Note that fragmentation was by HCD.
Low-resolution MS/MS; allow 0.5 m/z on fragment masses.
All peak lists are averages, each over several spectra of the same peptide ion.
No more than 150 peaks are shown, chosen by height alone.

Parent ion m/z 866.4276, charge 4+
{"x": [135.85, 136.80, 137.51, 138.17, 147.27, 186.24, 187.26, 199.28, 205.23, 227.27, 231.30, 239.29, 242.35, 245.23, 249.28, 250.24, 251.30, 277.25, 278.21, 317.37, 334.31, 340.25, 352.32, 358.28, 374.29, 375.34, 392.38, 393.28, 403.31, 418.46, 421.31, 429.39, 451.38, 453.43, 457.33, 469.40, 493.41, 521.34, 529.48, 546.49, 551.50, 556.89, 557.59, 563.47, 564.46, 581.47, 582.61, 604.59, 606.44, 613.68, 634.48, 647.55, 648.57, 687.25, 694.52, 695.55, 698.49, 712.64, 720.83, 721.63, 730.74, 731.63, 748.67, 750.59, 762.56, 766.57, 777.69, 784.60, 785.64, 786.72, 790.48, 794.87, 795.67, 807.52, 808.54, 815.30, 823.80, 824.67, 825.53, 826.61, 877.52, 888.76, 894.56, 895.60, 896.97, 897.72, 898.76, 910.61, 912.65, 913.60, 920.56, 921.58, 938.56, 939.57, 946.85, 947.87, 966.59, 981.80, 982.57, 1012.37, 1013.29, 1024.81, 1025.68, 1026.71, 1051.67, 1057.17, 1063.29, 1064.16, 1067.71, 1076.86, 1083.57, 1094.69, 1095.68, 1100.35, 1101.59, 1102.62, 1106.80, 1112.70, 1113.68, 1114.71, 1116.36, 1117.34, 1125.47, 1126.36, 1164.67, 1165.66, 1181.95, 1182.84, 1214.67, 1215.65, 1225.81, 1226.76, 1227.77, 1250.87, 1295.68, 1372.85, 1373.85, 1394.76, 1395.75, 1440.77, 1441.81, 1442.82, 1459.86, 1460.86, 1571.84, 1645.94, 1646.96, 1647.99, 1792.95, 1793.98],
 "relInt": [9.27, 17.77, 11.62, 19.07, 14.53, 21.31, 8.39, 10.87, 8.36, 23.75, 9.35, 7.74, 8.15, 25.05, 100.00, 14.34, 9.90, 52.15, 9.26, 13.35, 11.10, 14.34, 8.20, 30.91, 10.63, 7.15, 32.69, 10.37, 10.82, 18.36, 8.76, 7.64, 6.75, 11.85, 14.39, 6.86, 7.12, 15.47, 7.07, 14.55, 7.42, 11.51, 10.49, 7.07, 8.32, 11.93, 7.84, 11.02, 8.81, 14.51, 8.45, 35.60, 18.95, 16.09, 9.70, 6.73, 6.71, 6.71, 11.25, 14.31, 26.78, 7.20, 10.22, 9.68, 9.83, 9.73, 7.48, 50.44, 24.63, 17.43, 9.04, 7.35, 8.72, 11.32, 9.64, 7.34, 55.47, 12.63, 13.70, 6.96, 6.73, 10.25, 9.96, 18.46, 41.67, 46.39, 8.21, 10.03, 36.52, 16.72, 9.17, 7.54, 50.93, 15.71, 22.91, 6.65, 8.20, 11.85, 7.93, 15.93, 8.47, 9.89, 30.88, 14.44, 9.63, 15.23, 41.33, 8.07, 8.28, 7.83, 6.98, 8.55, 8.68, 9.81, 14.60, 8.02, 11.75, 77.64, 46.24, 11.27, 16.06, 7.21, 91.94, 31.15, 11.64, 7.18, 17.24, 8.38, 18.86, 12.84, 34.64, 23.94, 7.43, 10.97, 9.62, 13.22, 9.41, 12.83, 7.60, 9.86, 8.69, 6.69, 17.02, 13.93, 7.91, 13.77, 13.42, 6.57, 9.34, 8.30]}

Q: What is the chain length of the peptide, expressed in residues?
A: Residue count: 30.

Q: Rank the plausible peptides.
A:
1) FEDELQTTHLPEMVFGESFLSLQHTQTGIK [firm, 99%]

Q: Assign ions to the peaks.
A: y1 at 147.27, y2-H2O at 242.35, a2 at 249.28, b2 at 277.25, y3 at 317.37, b3-H2O at 374.29, b3 at 392.38, b3 M+1 at 393.28, y4 at 418.46, a4 at 493.41, b4 at 521.34, y5-NH3 at 529.48, y5 at 546.49, b9²⁺ at 551.50, y10²⁺ at 556.89, a5 at 606.44, y11²⁺ at 613.68, b5 at 634.48, y6 at 647.55, y6 M+1 at 648.57, y12²⁺ at 687.25, y13²⁺ at 730.74, b6 at 762.56, y7-H2O at 766.57, y7 at 784.60, y7 M+1 at 785.64, y15²⁺ at 823.80, y8-H2O at 894.56, y16²⁺ at 896.97, y8 at 912.65, y8 M+1 at 913.60, y17²⁺ at 946.85, y18²⁺ at 1012.37, y9 at 1025.68, y9 M+1 at 1026.71, y28³⁺ at 1063.29, y19²⁺ at 1076.86, b9-H2O at 1083.57, y10-H2O at 1094.69, y10-NH3 at 1095.68, b9 at 1101.59, b9 M+1 at 1102.62, y10 at 1112.70, y10 M+1 at 1113.68, y20²⁺ at 1125.47, y21²⁺ at 1181.95, b10 at 1214.67, b10 M+1 at 1215.65, y11 at 1225.81, y11 M+1 at 1226.76, y12 at 1372.85, y12 M+1 at 1373.85, b12 at 1440.77, b12 M+1 at 1441.81, b13 at 1571.84, y15 at 1645.94, y15 M+1 at 1646.96